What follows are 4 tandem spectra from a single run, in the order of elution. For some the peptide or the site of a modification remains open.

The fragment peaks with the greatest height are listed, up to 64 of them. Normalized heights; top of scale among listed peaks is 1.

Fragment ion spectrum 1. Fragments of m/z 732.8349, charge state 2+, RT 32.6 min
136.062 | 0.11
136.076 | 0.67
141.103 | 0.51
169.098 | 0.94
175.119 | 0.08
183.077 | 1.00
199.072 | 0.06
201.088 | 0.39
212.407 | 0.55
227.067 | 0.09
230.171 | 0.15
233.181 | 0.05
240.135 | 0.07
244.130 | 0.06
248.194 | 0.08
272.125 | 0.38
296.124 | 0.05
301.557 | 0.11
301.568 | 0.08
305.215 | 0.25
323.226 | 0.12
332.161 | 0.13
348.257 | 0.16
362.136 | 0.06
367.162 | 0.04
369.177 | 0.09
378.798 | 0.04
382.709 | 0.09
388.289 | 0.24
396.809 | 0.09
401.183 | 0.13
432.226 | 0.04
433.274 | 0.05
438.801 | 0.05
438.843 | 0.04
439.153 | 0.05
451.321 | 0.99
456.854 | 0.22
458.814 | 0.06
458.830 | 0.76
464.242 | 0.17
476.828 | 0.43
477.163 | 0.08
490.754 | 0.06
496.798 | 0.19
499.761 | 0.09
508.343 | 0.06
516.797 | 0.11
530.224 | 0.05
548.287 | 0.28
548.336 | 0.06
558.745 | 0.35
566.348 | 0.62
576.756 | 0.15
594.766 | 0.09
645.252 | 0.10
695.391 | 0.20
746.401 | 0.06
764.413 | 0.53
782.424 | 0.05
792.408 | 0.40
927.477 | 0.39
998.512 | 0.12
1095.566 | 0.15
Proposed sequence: (+42.01)-SAAPAYS(+79.97)EDK(+304.21)
Match confidence: very high, 99%
Peak assignments:
136.062 | 0.11 <?>
136.076 | 0.67 <imm Y>
141.103 | 0.51 <internal AP-28>
169.098 | 0.94 <internal AP>
175.119 | 0.08 <?>
183.077 | 1.00 <b2-18>
199.072 | 0.06 <?>
201.088 | 0.39 <b2>
212.407 | 0.55 <?>
227.067 | 0.09 <?>
230.171 | 0.15 <?>
233.181 | 0.05 <?>
240.135 | 0.07 <internal AAP>
244.130 | 0.06 <a3>
248.194 | 0.08 <?>
272.125 | 0.38 <b3>
296.124 | 0.05 <?>
301.557 | 0.11 <?>
301.568 | 0.08 <?>
305.215 | 0.25 <tag ion>
323.226 | 0.12 <?>
332.161 | 0.13 <internal PAY>
348.257 | 0.16 <?>
362.136 | 0.06 <?>
367.162 | 0.04 <?>
369.177 | 0.09 <b4>
378.798 | 0.04 <?>
382.709 | 0.09 <?>
388.289 | 0.24 <?>
396.809 | 0.09 <?>
401.183 | 0.13 <?>
432.226 | 0.04 <?>
433.274 | 0.05 <?>
438.801 | 0.05 <?>
438.843 | 0.04 <?>
439.153 | 0.05 <?>
451.321 | 0.99 <y1>
456.854 | 0.22 <?>
458.814 | 0.06 <?>
458.830 | 0.76 <?>
464.242 | 0.17 <y5-98^2+>
476.828 | 0.43 <?>
477.163 | 0.08 <?>
490.754 | 0.06 <?>
496.798 | 0.19 <?>
499.761 | 0.09 <y6-98^2+>
508.343 | 0.06 <?>
516.797 | 0.11 <?>
530.224 | 0.05 <?>
548.287 | 0.28 <y7-98^2+>
548.336 | 0.06 <y2-18>
558.745 | 0.35 <?>
566.348 | 0.62 <y2>
576.756 | 0.15 <?>
594.766 | 0.09 <?>
645.252 | 0.10 <?>
695.391 | 0.20 <y3>
746.401 | 0.06 <?>
764.413 | 0.53 <y4-98>
782.424 | 0.05 <?>
792.408 | 0.40 <?>
927.477 | 0.39 <y5-98>
998.512 | 0.12 <y6-98>
1095.566 | 0.15 <y7-98>

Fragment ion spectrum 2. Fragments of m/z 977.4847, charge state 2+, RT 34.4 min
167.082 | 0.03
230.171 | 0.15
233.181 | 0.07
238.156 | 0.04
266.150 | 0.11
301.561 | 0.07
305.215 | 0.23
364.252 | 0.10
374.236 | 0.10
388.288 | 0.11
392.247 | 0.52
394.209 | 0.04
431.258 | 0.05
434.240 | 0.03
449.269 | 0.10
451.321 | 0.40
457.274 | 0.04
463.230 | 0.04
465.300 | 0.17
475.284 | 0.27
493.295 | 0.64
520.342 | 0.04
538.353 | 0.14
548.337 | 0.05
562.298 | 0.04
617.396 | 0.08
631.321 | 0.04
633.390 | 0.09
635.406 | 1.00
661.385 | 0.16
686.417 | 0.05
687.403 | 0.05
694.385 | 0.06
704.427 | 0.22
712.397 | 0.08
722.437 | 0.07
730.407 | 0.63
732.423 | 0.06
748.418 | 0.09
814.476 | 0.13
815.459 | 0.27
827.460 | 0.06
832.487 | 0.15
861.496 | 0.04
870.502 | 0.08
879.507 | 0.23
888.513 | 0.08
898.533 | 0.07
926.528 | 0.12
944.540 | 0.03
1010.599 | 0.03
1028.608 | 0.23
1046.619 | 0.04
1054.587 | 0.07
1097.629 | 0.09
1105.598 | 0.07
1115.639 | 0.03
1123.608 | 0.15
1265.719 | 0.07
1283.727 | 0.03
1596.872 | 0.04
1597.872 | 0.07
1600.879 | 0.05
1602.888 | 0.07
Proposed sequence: (+304.21)-STPAS(+79.97)PVQS(+79.97)PSK(+304.21)
Match confidence: very high, 99%
Peak assignments:
167.082 | 0.03 <?>
230.171 | 0.15 <?>
233.181 | 0.07 <?>
238.156 | 0.04 <?>
266.150 | 0.11 <?>
301.561 | 0.07 <?>
305.215 | 0.23 <tag ion>
364.252 | 0.10 <a1>
374.236 | 0.10 <?>
388.288 | 0.11 <?>
392.247 | 0.52 <b1>
394.209 | 0.04 <?>
431.258 | 0.05 <?>
434.240 | 0.03 <?>
449.269 | 0.10 <?>
451.321 | 0.40 <y1>
457.274 | 0.04 <?>
463.230 | 0.04 <?>
465.300 | 0.17 <a2>
475.284 | 0.27 <b2-18>
493.295 | 0.64 <b2>
520.342 | 0.04 <y2-18>
538.353 | 0.14 <y2>
548.337 | 0.05 <?>
562.298 | 0.04 <?>
617.396 | 0.08 <y3-18>
631.321 | 0.04 <?>
633.390 | 0.09 <a4>
635.406 | 1.00 <y3>
661.385 | 0.16 <b4>
686.417 | 0.05 <?>
687.403 | 0.05 <?>
694.385 | 0.06 <?>
704.427 | 0.22 <y4-98>
712.397 | 0.08 <?>
722.437 | 0.07 <?>
730.407 | 0.63 <b5-98>
732.423 | 0.06 <?>
748.418 | 0.09 <?>
814.476 | 0.13 <?>
815.459 | 0.27 <?>
827.460 | 0.06 <b6-98>
832.487 | 0.15 <y5-98>
861.496 | 0.04 <?>
870.502 | 0.08 <?>
879.507 | 0.23 <?>
888.513 | 0.08 <?>
898.533 | 0.07 <?>
926.528 | 0.12 <b7-98>
944.540 | 0.03 <?>
1010.599 | 0.03 <?>
1028.608 | 0.23 <y7-98>
1046.619 | 0.04 <?>
1054.587 | 0.07 <b8-98>
1097.629 | 0.09 <?>
1105.598 | 0.07 <?>
1115.639 | 0.03 <?>
1123.608 | 0.15 <?>
1265.719 | 0.07 <?>
1283.727 | 0.03 <?>
1596.872 | 0.04 <?>
1597.872 | 0.07 <?>
1600.879 | 0.05 <?>
1602.888 | 0.07 <?>

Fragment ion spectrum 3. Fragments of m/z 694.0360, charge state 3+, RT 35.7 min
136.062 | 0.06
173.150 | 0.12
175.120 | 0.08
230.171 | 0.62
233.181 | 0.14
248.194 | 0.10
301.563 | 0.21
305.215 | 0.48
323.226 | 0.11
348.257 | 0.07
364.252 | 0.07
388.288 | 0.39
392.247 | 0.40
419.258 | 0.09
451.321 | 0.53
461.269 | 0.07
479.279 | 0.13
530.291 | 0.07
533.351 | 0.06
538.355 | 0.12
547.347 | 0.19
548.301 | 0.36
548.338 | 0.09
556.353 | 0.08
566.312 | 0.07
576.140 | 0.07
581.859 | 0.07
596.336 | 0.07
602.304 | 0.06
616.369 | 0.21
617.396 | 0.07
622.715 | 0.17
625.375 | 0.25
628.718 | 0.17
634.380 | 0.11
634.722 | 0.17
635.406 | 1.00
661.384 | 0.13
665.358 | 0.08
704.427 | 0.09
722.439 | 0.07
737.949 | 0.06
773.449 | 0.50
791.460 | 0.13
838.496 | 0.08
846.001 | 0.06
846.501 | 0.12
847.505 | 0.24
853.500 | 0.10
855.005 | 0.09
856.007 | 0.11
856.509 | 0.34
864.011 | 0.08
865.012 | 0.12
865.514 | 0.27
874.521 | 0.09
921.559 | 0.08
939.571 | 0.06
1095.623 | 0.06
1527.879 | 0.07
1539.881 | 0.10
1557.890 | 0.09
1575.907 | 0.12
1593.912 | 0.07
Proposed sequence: (+304.21)-SSS(+79.97)LK(+304.21)SS(+79.97)PSK(+304.21)
Match confidence: low, 45%
Alternative assignments: (+304.21)-SSS(+79.97)LK(+304.21)S(+79.97)SPSK(+304.21), low, 40%; (+304.21)-SSSLK(+304.21)S(+79.97)S(+79.97)PSK(+304.21), very low, 15%
Peak assignments (top candidate):
136.062 | 0.06 <?>
173.150 | 0.12 <?>
175.120 | 0.08 <?>
230.171 | 0.62 <?>
233.181 | 0.14 <?>
248.194 | 0.10 <?>
301.563 | 0.21 <?>
305.215 | 0.48 <tag ion>
323.226 | 0.11 <?>
348.257 | 0.07 <?>
364.252 | 0.07 <a1>
388.288 | 0.39 <?>
392.247 | 0.40 <b1>
419.258 | 0.09 <?>
451.321 | 0.53 <y1>
461.269 | 0.07 <b2-18>
479.279 | 0.13 <b2>
530.291 | 0.07 <?>
533.351 | 0.06 <?>
538.355 | 0.12 <y2>
547.347 | 0.19 <b5-98^2+>
548.301 | 0.36 <b3-98>
548.338 | 0.09 <?>
556.353 | 0.08 <?>
566.312 | 0.07 <?>
576.140 | 0.07 <?>
581.859 | 0.07 <?>
596.336 | 0.07 <b5^2+>
602.304 | 0.06 <?>
616.369 | 0.21 <?>
617.396 | 0.07 <y3-18>
622.715 | 0.17 <?>
625.375 | 0.25 <?>
628.718 | 0.17 <?>
634.380 | 0.11 <?>
634.722 | 0.17 <?>
635.406 | 1.00 <y3>
661.384 | 0.13 <?>
665.358 | 0.08 <?>
704.427 | 0.09 <y4-98>
722.439 | 0.07 <?>
737.949 | 0.06 <?>
773.449 | 0.50 <?>
791.460 | 0.13 <y5-98>
838.496 | 0.08 <?>
846.001 | 0.06 <?>
846.501 | 0.12 <?>
847.505 | 0.24 <?>
853.500 | 0.10 <?>
855.005 | 0.09 <?>
856.007 | 0.11 <?>
856.509 | 0.34 <?>
864.011 | 0.08 <?>
865.012 | 0.12 <?>
865.514 | 0.27 <?>
874.521 | 0.09 <?>
921.559 | 0.08 <?>
939.571 | 0.06 <?>
1095.623 | 0.06 <?>
1527.879 | 0.07 <?>
1539.881 | 0.10 <?>
1557.890 | 0.09 <?>
1575.907 | 0.12 <?>
1593.912 | 0.07 <?>

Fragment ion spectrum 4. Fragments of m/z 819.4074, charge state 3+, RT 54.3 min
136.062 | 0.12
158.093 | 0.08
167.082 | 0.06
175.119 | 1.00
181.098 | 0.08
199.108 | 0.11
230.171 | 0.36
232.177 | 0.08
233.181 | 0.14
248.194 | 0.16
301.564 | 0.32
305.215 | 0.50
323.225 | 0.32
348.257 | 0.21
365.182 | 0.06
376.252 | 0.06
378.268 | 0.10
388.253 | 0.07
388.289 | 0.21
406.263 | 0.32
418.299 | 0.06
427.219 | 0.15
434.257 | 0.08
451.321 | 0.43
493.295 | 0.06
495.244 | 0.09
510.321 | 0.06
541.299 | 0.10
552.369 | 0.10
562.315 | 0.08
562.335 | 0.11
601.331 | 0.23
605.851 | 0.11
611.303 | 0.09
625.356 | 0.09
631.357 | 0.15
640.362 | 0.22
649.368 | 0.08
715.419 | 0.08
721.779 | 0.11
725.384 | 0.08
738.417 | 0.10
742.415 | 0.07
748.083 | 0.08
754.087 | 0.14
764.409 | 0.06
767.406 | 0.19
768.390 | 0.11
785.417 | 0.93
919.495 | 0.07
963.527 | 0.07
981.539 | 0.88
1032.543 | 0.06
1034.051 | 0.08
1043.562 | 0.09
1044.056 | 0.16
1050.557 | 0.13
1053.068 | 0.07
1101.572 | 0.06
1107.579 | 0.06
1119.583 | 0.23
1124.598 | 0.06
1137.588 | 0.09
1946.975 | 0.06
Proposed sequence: (+304.21)-TSS(+79.97)K(+304.21)ESS(+79.97)PVPSPTLDR
Match confidence: high, 95%
Peak assignments:
136.062 | 0.12 <?>
158.093 | 0.08 <y1-17>
167.082 | 0.06 <?>
175.119 | 1.00 <y1>
181.098 | 0.08 <internal PT-18>
199.108 | 0.11 <internal PT>
230.171 | 0.36 <?>
232.177 | 0.08 <?>
233.181 | 0.14 <?>
248.194 | 0.16 <?>
301.564 | 0.32 <?>
305.215 | 0.50 <tag ion>
323.225 | 0.32 <?>
348.257 | 0.21 <?>
365.182 | 0.06 <?>
376.252 | 0.06 <?>
378.268 | 0.10 <a1>
388.253 | 0.07 <?>
388.289 | 0.21 <?>
406.263 | 0.32 <b1>
418.299 | 0.06 <?>
427.219 | 0.15 <internal PTLD>
434.257 | 0.08 <?>
451.321 | 0.43 <?>
493.295 | 0.06 <b2>
495.244 | 0.09 <?>
510.321 | 0.06 <?>
541.299 | 0.10 <?>
552.369 | 0.10 <?>
562.315 | 0.08 <b3-98>
562.335 | 0.11 <b5-98^2+>
601.331 | 0.23 <y5>
605.851 | 0.11 <b6-98^2+>
611.303 | 0.09 <internal PSPTLD>
625.356 | 0.09 <?>
631.357 | 0.15 <?>
640.362 | 0.22 <?>
649.368 | 0.08 <?>
715.419 | 0.08 <?>
721.779 | 0.11 <?>
725.384 | 0.08 <?>
738.417 | 0.10 <?>
742.415 | 0.07 <?>
748.083 | 0.08 <?>
754.087 | 0.14 <?>
764.409 | 0.06 <?>
767.406 | 0.19 <y7-18>
768.390 | 0.11 <y7-17>
785.417 | 0.93 <y7>
919.495 | 0.07 <?>
963.527 | 0.07 <y9-18>
981.539 | 0.88 <y9>
1032.543 | 0.06 <?>
1034.051 | 0.08 <?>
1043.562 | 0.09 <?>
1044.056 | 0.16 <?>
1050.557 | 0.13 <y10-98>
1053.068 | 0.07 <?>
1101.572 | 0.06 <?>
1107.579 | 0.06 <?>
1119.583 | 0.23 <?>
1124.598 | 0.06 <?>
1137.588 | 0.09 <y11-98>
1946.975 | 0.06 <?>

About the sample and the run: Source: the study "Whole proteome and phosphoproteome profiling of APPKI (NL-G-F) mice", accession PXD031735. The sample was taken from Mus musculus. Brains lysed, digested, labeled with 16 TMT tags and pooled; basic pH RP fractionation, 95% phosphopeptide enrichment and 5% whole proteome; nano-LC 2.5 h (proteome) or 4 h (phospho) gradient on Q Exactive HF. Experimental condition: material: brain. Digestion was done with trypsin. Data were collected with HCD fragmentation on Q Exactive HF.